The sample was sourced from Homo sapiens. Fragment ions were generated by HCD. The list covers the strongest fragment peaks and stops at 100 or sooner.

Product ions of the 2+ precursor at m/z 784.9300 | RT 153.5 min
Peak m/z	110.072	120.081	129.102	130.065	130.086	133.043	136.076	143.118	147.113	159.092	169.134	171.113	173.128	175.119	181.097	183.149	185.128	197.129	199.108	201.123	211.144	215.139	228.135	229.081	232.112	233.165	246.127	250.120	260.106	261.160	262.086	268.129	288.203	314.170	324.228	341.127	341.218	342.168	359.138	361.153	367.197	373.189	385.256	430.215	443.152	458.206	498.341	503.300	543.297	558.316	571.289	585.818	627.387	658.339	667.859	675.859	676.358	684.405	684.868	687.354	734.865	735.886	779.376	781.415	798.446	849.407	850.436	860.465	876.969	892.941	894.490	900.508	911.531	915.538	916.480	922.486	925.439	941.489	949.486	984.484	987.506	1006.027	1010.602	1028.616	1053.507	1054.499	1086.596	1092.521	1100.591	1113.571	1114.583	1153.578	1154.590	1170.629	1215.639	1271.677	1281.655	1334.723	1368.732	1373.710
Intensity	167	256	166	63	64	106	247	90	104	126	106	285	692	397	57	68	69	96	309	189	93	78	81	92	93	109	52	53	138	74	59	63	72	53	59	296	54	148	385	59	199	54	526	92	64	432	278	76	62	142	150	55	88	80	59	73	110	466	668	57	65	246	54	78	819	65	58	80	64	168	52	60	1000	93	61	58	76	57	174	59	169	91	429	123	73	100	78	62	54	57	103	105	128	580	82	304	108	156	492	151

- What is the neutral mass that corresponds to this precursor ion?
  Take the m/z, subtract 1.00728, multiply what remains by 2, and you get 1567.845 Da.

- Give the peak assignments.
  y1 = 175.119 | y2 = 288.203 | y3 = 385.256 | y4 = 498.341 | y5 = 627.387 | y6 = 684.405 | y7 = 798.446 | y8 = 911.531 | y9 = 1010.602 | y10 = 1170.629 | y10++ = 585.818 | y11 = 1271.677 | y12 = 1368.732 | y12++ = 684.868 | b2 = 201.123 | b12 = 1281.655 | y7-NH3 = 781.415 | y12-H2O++ = 675.859 | y12-NH3++ = 676.358 | b9-NH3 = 925.439 | b10-H2O = 1053.507 | a2 = 173.128 | internal PT-CO = 171.113 | internal PT-H2O = 181.097 | internal IP-CO = 183.149 | internal PT = 199.108 | internal IP = 211.144 | internal LN = 228.135 | internal C[Carbamidomethyl]V-CO = 232.112 | internal C[Carbamidomethyl]V = 260.106 | internal TC[Carbamidomethyl] = 262.086 | internal LPL = 324.228 | internal PTC[Carbamidomethyl]-H2O = 341.127 | internal PTC[Carbamidomethyl] = 359.138 | internal TC[Carbamidomethyl]V = 361.153 | internal C[Carbamidomethyl]VL = 373.189 | internal PTC[Carbamidomethyl]V = 458.206 | internal PTC[Carbamidomethyl]VL = 571.289 | imm(C(cam)) = 133.043

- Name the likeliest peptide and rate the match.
  SIPTC[Carbamidomethyl]VLNGELPLR
Probability: 99%